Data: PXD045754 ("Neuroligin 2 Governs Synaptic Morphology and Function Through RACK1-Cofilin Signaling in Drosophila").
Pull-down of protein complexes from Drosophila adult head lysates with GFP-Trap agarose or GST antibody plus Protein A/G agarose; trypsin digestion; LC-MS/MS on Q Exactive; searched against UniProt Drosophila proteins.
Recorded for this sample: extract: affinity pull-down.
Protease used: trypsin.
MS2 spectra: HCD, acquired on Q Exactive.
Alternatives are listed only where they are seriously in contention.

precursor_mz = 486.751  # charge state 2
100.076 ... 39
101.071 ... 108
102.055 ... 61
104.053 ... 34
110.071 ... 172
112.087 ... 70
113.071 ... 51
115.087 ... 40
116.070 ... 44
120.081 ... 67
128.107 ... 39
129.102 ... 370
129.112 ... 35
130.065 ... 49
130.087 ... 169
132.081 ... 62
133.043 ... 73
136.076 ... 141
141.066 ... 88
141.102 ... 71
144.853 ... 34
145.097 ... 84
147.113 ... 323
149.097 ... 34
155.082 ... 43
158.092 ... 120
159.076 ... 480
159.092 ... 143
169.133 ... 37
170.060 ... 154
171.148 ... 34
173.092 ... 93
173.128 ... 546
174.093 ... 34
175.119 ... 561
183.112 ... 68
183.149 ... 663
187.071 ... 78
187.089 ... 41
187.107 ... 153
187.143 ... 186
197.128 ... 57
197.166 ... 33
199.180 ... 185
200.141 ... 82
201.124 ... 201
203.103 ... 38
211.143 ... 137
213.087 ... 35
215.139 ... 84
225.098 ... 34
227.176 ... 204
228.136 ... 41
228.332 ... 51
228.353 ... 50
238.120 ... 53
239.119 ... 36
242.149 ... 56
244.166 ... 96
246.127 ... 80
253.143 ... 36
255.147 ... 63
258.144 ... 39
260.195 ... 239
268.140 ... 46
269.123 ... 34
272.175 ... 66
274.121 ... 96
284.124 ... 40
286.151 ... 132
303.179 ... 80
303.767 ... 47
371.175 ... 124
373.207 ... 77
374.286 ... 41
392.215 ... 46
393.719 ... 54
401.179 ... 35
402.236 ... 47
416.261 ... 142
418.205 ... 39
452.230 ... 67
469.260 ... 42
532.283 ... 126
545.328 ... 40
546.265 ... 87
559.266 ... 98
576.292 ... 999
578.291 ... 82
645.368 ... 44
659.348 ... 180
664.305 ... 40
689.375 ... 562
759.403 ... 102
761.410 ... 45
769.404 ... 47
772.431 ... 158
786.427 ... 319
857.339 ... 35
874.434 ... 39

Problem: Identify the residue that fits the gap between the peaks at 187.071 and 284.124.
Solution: The match is proline (P): gap 97.053, residue mass 97.053.

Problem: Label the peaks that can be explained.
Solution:
175.119	y1
303.179	y2
416.261	y3
576.292	y4
689.375	y5
786.427	y6
393.719	y6^2
187.071	b2
284.124	b3
158.092	y1-NH3
286.151	y2-NH3
559.266	y4-NH3
769.404	y6-NH3
159.076	a2
371.175	internal-PIC[Carbamidomethyl]
101.071	imm Q
112.087	imm R-NH3
129.112	imm R
133.043	imm C(cam)

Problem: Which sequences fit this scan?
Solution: DAPIC[Carbamidomethyl]LQR (confidence 0.99)

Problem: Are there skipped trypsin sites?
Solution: There are none.

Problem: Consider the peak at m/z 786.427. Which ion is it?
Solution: The m/z 786.427 peak is y6, meaning the last 6 residues (PICLQR), charge 1+.